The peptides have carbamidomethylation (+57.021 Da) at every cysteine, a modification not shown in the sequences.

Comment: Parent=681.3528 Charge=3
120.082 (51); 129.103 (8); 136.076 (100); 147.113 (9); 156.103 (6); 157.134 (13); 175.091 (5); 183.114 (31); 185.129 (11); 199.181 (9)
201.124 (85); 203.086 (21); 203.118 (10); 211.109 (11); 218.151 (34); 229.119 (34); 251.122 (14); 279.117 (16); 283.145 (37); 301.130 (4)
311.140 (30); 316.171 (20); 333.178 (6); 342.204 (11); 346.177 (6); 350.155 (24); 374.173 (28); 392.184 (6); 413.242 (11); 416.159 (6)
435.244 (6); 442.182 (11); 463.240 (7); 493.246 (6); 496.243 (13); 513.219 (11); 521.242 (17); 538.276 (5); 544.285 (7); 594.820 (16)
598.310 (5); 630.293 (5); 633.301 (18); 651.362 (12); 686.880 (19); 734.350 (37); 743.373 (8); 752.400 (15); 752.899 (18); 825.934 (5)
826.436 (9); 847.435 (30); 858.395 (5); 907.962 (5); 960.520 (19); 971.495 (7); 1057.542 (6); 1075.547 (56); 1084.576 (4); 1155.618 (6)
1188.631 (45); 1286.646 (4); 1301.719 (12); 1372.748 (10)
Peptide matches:
- EVYFMAIIDILTHYDAK	99%
Precursor mass error: +6.6 ppm
Bonds covered: 15 of 16
Protein: Phosphatidylinositol 5-phosphate 4-kinase type-2 alpha (PIP4K2A, P48426)
Residues: 351-367
Protein's organism: Homo sapiens
Labelled peaks: 147.113 = y(1) +K, 218.151 = y(2) +A, 333.178 = y(3) +D, 496.243 = y(4) +Y, 633.301 = y(5) +H, 734.350 = y(6) +T, 847.435 = y(7) +L, 960.520 = y(8) +I, 1075.547 = y(9) +D, 538.276 = y(9)²⁺, 1188.631 = y(10) +I, 594.820 = y(10)²⁺, 1301.719 = y(11) +I, 651.362 = y(11)²⁺, 1372.748 = y(12) +A, 686.880 = y(12)²⁺, 752.400 = y(13)²⁺ +M, 825.934 = y(14)²⁺ +F, 229.119 = b(2) +EV, 392.184 = b(3) +Y, 129.103 = y(1)-H2O, 1057.542 = y(9)-H2O, 211.109 = b(2)-H2O, 374.173 = b(3)-H2O, 521.242 = b(4)-H2O, 201.124 = a(2), 157.134 = AI-CO internal, 175.091 = MA-CO internal, 185.129 = AI internal, 203.086 = MA internal, 251.122 = FM-CO internal, 279.117 = FM internal, 283.145 = YF-CO internal, 301.130 = HY internal, 311.140 = YF internal, 316.171 = MAI internal, 342.204 = IID internal, 350.155 = FMA internal, 413.242 = AIID internal, 416.159 = HYD internal, 442.182 = YFM internal, 463.240 = FMAI internal, 513.219 = YFMA internal, 120.082 = imm F, 136.076 = imm Y, 752.899 = y(13)²⁺ isotope, 826.436 = y(14)²⁺ isotope

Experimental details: Sample origin: Homo sapiens. Proteins were proteolysed with trypsin. Method used for fragmentation: HCD.